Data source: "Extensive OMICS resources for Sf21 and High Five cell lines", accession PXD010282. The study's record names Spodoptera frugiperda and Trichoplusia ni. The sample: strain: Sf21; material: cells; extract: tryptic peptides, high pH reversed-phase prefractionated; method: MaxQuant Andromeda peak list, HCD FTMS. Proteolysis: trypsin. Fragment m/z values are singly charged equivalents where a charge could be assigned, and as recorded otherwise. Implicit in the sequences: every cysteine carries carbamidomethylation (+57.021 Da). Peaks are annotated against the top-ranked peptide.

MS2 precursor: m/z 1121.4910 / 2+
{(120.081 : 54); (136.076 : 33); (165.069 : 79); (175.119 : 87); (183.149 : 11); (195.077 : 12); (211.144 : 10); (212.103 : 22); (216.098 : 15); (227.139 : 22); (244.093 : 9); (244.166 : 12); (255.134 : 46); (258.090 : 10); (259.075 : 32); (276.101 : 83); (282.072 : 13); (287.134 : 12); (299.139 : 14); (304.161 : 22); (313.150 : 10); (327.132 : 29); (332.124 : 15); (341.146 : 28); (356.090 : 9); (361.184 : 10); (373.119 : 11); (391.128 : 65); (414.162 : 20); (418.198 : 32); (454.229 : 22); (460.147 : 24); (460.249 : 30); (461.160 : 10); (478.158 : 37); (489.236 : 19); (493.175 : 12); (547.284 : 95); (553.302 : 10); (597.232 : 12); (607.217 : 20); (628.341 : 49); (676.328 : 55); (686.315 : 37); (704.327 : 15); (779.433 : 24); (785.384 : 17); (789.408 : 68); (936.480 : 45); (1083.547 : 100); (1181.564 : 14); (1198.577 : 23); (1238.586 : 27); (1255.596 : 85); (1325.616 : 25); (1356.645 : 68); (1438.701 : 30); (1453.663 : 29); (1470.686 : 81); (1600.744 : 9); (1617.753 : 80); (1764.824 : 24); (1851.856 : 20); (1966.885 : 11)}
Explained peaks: 175.12 (y1 +R); 304.16 (y2 +E); 460.25 (y4 +GV); 547.28 (y5 +S); 676.33 (y6 +E); 789.41 (y7 +L); 936.48 (y8 +F); 1083.55 (y9 +F); 1198.58 (y10 +D); 1255.60 (y11 +G); 1356.65 (y12 +T); 1470.69 (y13 +N); 1617.75 (y14 +F); 1764.82 (y15 +F); 1851.86 (y16 +S); 1966.89 (y17 +D); 276.10 (b2 +M[Oxidation]Q); 391.13 (b3 +D); 478.16 (b4 +S); 287.13 (y2-17); 1453.66 (y13-17); 212.10 (b2-64); 258.09 (b2-18); 259.08 (b2-17); 327.13 (b3-64); 373.12 (b3-18); 414.16 (b4-64); 460.15 (b4-18); 607.22 (b5-18); 216.10 (int(NT)); 244.09 (int(QD)); 120.08 (immonium F)
Putative peptide: M[Oxidation]QDSFFNTGDFFLESGVER [firm, 99%]
Molecular formula: C99H140N24O34S
Monoisotopic mass: 2240.9684 Da
Precursor error: -0.4 ppm
Intensity explained: 66%
Backbone bonds with an ion: 16 of 18
Organism: Spodoptera frugiperda
Precursor neutral mass: 2240.967 Da